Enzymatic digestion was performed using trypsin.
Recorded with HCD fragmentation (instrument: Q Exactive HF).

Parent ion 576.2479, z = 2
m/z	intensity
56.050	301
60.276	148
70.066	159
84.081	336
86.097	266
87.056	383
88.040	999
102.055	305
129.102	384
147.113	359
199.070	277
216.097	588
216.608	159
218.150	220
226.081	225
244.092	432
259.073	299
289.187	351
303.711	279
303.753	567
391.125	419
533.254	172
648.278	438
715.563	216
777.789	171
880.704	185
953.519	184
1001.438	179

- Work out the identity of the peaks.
  K-NH3 immonium 84.08 | L/I immonium 86.10 | a1 87.06 | D immonium 88.04 | E immonium 102.06 | y1-H2O 129.10 | y1 147.11 | a2 216.10 | y2 218.15 | b2-H2O 226.08 | b2 244.09 | y3 289.19 | b3 391.13 | y5 533.25 | y6 648.28

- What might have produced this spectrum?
  NEM[Oxidation]IDEDAAK 99%

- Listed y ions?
  y1, y2, y3, y5 and y6.